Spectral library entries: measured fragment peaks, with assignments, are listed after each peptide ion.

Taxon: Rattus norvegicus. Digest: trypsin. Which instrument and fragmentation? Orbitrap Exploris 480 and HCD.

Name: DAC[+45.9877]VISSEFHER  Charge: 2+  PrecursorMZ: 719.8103
110.0713 27 Imm-H
120.0808 20 Imm-F
122.0091 10
129.1021 12
136.0760 12
147.0764 15
147.1126 10
159.0765 15 a2+
175.1191 21 y1+
185.1634 7
187.0712 29 b2+
211.1443 8
221.0760 6 internal C[+45.9877]V-CO
230.1119 7
245.0931 7
249.0710 6 internal C[+45.9877]V
256.0927 8
260.1225 9
291.0474 11
304.1612 13 y2+
313.1484 7
336.0681 66 b3+
355.1622 13
398.2173 8
407.1411 8 a4+
433.2063 12
435.1321 31 b4+
441.2159 7 y3+
502.7420 8 y8++
508.2870 56
546.2885 13
556.7965 6
557.3016 8
572.2332 9
588.2917 14 y4+
626.7761 8 y10++
662.8247 7
687.3746 10
703.3309 7
710.8312 8
711.3290 20
717.3208 7
735.3770 7
746.4061 12
804.3610 23 y6+
833.4360 28
856.4904 12
891.3945 100 y7+
916.4767 13
918.4410 6
980.4746 22
1004.4792 78 y8+
1044.5720 11
1045.5122 11
1065.5096 6
1103.5525 14 y9+
1109.5151 20
1116.5660 10
1127.4729 7
1143.6012 6
1180.5493 14
1181.5101 13
1193.5636 7
1252.5358 7 y10+
ID confidence: 99%

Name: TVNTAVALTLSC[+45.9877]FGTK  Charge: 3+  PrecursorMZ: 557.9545
110.0714 7
115.0866 6
120.0808 83 Imm-F
129.1027 20 y1-H2O+
130.0866 10 y1-NH3+
136.0757 22
143.1184 9 internal AV-CO
147.1131 19 y1+
159.0778 7 internal GT
169.1343 5
171.1131 10 internal AV
171.1495 23
173.0920 6 internal TA
173.1284 100 a2+
175.1193 10
183.1137 7 b2-H2O+
187.1082 7
187.1442 19 internal LT-CO
197.1284 7 internal LT-H2O
199.1448 11
199.1810 6
201.1235 33 b2+
215.1394 7 internal LT
216.0969 17 internal NT
218.1499 5
235.1068 6
287.1365 11 internal NTA
305.1826 10 y3+
322.1877 6
386.2027 10 internal VNTA
452.2482 10 y4+
469.2433 11 b5-H2O+
484.7447 8
487.2522 9 b5+
540.2794 7
568.3115 10 b6-H2O+
569.2621 6
586.3204 7 b6+
600.3174 11
601.2487 10 y5+
633.7800 6
639.3428 20 b7-H2O+
642.3442 6
648.3707 8
651.3422 6
657.3546 16 b7+
670.3431 12 y13-H2O++
688.2778 64 y6+
708.8869 15
724.4232 12
735.3585 14
736.3731 6 y14++
758.4254 8
759.9407 9
792.3829 46
801.3640 35 y7+
833.4743 17
884.4024 7 y8-H2O+
902.4132 31 y8+
905.4716 11
997.5081 6
1015.4910 7 y9+
1068.5266 11 y10-H2O+
1086.5173 5
ID confidence: 99%